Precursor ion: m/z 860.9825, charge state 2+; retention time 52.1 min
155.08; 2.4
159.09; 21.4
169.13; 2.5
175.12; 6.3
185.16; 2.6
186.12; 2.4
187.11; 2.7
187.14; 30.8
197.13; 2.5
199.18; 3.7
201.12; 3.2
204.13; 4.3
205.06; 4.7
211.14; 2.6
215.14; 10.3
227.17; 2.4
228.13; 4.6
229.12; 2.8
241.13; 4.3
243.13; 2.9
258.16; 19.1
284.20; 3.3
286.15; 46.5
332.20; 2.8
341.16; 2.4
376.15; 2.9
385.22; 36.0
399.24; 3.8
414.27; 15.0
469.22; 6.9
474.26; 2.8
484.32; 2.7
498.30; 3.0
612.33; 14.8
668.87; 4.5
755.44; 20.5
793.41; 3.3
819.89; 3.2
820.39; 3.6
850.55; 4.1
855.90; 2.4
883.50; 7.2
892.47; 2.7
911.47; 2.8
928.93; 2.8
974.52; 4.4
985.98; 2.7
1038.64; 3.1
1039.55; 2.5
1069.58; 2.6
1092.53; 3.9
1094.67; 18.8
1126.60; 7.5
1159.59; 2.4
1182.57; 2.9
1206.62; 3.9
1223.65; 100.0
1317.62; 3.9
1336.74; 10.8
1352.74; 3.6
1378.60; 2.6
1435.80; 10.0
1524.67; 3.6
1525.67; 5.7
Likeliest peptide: WVVLPGWQPIAGLER
Confidence in the match: very strong, 99%
Alternatives: none close
Modified residues: none
Molecular formula: C83H125N21O19
Mass error: +2.5 ppm
Bond coverage: 9 of 14
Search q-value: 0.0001
Order not fixed by the main ion series: W1-V2, P9-A11, G12-E14
Peaks accounted for:
ion	m/z
PG internal	155.08
imm. W	159.09
y1	175.12
LP internal	211.14
LE-CO internal	215.14
LE internal	243.13
a2	258.16
b2	286.15
PGW internal	341.16
b3	385.22
y3-H2O	399.24
PGWQ internal	469.22
y4	474.26
b4	498.30
y11²⁺	612.33
y12²⁺	668.87
y7	755.44
y8	883.50
y9	1069.58
y10	1126.60
y11-NH3	1206.62
y11	1223.65
y12	1336.74
y13	1435.80

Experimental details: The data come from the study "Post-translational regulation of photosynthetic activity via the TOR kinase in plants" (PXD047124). Taxon: Nicotiana benthamiana. Protein cleavage by trypsin. For these measurements the instrument was Q Exactive and fragmentation was done by HCD.